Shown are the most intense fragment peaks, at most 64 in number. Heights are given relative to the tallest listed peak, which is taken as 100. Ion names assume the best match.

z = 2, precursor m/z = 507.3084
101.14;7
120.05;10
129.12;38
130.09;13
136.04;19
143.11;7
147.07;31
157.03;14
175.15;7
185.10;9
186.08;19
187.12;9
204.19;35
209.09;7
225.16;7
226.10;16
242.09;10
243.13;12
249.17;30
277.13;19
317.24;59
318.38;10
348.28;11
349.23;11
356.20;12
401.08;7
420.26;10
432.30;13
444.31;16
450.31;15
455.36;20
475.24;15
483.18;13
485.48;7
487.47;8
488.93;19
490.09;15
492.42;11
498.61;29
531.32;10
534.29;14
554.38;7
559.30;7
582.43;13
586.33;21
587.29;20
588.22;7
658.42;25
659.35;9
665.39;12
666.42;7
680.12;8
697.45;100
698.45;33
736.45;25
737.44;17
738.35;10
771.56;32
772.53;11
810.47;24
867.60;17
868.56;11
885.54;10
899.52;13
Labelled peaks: y1 = 147.07 | y2 = 204.19 | y3 = 317.24 | y4 = 432.30 | y5 = 531.32 | b4 = 483.18 | b5 = 582.43 | b6 = 697.45 | b7 = 810.47 | b8 = 867.60 | y2-H2O = 186.08 | a1 = 129.12 | a2 = 243.13 | a4 = 455.36 | a5 = 554.38 | precursor-H2O^2 = 498.61 | b6+i = 698.45 | b8+i = 868.56
Sequence: RNVIVDLGK (prob. 98%)
PTMs: none; Molecular formula: C44H80N14O13; Monoisotopic mass: 1012.6029 Da; Precursor error: -0.7 ppm; Matched intensity: 45%; Backbone bonds with an ion: 5 of 8; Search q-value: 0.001; Protein match: Transcription termination/antitermination protein NusA (nusA, B8I6E4); Residues: 148-156; Species: Ruminiclostridium cellulolyticum; Neutral mass: 1012.602 Da

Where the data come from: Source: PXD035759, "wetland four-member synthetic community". The sample: organism: Ruminiclostridium cellulolyticum + Desulfovibrio vulgaris + Methanospirillum hungatei + Methanosaeta concilii; strain: H10 + Hildenborough + JF-1 + GP6; material: cells (quad-culture cell pellet); medium: modified VM medium with 10 g/L cellulose. The proteins had been digested by trypsin. Precursors were fragmented using HCD; instrument: LTQ Orbitrap Elite. Fragment m/z values are accurate only to about 0.5.